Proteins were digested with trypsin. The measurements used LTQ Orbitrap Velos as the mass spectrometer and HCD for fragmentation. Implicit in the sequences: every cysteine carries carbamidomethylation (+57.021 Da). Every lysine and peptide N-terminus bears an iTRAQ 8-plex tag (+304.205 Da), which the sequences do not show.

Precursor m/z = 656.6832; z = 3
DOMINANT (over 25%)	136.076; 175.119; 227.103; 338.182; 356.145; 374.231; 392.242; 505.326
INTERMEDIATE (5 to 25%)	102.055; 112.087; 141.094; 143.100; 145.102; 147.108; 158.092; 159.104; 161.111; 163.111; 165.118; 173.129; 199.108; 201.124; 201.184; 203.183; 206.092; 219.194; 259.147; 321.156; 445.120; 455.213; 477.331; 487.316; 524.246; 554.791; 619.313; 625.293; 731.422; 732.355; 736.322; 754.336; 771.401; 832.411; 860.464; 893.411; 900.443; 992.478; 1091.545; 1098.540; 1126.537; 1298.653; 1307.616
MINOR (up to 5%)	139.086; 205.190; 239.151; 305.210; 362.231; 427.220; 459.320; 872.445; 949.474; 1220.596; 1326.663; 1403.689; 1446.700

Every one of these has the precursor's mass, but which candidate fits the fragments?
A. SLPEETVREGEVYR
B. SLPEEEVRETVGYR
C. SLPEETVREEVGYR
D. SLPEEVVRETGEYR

Candidate D: SLPEEVVRETGEYR.

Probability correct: 0.99
Explained peaks: 102.06 = immonium E | 112.09 = immonium R-NH3 | 136.08 = immonium Y | 158.09 = y1-NH3 | 175.12 = y1 | 199.11 = internal PE-CO | 227.10 = internal PE | 305.21 = whole tag | 321.16 = y2-NH3 | 338.18 = y2 | 356.15 = internal PEE | 392.24 = b1 | 455.21 = internal PEEV | 477.33 = a2 | 487.32 = b2-H2O | 505.33 = b2 | 524.25 = y4 | 554.79 = y9++ | 619.31 = y10++ | 625.29 = y5 | 731.42 = b4 | 732.36 = y12++ | 736.32 = y6-H2O | 754.34 = y6 | 860.46 = b5 | 893.41 = y7-NH3 | 992.48 = y8-NH3 | 1091.55 = y9-NH3 | 1220.60 = y10-NH3 | 1446.70 = y12-NH3